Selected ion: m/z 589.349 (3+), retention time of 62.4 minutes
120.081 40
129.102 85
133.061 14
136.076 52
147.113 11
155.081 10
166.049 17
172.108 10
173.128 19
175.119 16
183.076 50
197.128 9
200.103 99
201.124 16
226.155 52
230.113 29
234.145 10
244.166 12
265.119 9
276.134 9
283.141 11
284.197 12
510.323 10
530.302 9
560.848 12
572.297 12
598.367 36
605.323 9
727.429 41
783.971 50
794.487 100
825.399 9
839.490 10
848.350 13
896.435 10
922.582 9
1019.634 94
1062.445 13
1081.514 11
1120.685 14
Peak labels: 175.119 [y1], 598.367 [y5], 794.487 [y7], 922.582 [y8], 1019.634 [y9], 510.323 [y9++], 1120.685 [y10], 560.848 [y10++], 727.429 [y13++], 783.971 [y14++], 200.103 [b2], 839.490 [y15-NH3++], 183.076 [b2-NH3], 172.108 [a2], 197.128 [int. PV], 226.155 [int. PK], 265.119 [int. YT], 284.197 [int. LGL], 136.076 [imm(Y)]
Candidates, best first:
1. AQLGLYTPKPVPINVR | confident
PTMs: none | Formula: C82H136N22O21 | Theoretical neutral mass: 1765.0250 Da | Intensity explained: 65% | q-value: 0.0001 | Neutral mass: 1765.025 Da | Order taken from the database: A1-Q2, G4-Y6, P10-V11, P12-V15

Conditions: Sample source (organism): Fervidobacterium pennivorans DSM 9078. Recorded for this sample: strain: DSM 9078; genome: CP003260. Cleaved with trypsin. Measurements were performed with Orbitrap Exploris 480 as the instrument.